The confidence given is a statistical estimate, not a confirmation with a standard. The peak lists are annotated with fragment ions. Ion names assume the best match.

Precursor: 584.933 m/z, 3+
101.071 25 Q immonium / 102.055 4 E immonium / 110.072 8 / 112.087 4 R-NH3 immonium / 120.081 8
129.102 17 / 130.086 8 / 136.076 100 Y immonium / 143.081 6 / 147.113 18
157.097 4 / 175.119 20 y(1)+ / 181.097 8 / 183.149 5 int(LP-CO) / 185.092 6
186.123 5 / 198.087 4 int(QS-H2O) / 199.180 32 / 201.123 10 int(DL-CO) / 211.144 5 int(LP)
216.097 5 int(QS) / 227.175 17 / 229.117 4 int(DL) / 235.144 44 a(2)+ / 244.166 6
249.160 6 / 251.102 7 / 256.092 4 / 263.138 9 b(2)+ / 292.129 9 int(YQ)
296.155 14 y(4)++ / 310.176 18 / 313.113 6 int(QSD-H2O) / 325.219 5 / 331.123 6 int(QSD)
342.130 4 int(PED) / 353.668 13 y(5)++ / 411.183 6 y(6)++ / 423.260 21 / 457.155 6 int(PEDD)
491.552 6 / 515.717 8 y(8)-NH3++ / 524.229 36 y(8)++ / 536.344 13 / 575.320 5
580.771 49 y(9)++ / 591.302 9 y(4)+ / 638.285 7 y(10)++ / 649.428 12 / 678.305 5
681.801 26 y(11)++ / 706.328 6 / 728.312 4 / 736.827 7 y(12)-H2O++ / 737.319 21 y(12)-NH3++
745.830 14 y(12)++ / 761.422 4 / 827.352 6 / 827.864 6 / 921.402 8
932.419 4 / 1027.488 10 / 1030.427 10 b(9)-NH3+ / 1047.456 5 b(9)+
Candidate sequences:
* VYQSDLPEDDMRER, probability 99%
Modified residues: none
Formula: C72H113N21O28S
Matched intensity: 63%
From protein: Calcium binding EF-hand protein (NUCB1, O16124)
Neutral mass: 1751.777 Da
Residues the ladder does not order: V1-Y2, P7-E8, M11-E13

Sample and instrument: In terms of species, the sample is from Drosophila melanogaster. Digestion enzyme: trypsin. Instrument = Q Exactive; fragmentation = HCD.